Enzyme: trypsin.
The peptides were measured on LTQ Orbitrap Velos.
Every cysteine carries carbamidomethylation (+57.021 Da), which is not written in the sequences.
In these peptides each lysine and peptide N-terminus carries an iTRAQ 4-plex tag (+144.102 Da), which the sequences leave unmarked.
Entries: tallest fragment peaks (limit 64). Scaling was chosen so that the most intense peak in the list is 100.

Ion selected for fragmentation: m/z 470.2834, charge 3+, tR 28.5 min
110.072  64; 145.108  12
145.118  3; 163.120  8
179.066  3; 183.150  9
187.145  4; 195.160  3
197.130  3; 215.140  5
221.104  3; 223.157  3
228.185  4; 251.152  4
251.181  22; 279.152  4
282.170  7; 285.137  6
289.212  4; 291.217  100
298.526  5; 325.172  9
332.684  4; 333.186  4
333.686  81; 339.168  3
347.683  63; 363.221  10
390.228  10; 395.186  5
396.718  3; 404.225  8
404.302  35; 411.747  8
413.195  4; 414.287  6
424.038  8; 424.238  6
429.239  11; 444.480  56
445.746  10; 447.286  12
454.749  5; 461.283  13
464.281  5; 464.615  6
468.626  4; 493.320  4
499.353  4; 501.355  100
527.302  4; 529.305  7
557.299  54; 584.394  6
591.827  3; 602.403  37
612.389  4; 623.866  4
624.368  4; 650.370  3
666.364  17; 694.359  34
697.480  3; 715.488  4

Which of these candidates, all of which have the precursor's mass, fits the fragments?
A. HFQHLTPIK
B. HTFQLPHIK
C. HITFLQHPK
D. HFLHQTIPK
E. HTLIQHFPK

HFQHLTPIK, choice A. Looking at matched b and y ions, we get 14 for A, 3 for B, 2 for C, 8 for D and 2 for E.

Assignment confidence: almost certain, 99%
What each peak is:
immonium H	110.072
LT-CO internal	187.145
LT-H2O internal	197.130
LT internal	215.140
HL-CO internal	223.157
HL internal	251.152
y3 2+	251.181
b3 2+	279.152
b1	282.170
y1	291.217
b4-NH3 2+	339.168
b4 2+	347.683
b5 2+	404.225
y2	404.302
FQH internal	413.195
b2	429.239
b6-H2O 2+	445.746
b6 2+	454.749
precursor-H2O 3+	464.281
precursor-H2O 3+ M+1	464.615
y3	501.355
a3	529.305
b3	557.299
y4-H2O	584.394
y4	602.403
a4	666.364
b4	694.359
y5-H2O	697.480
y5	715.488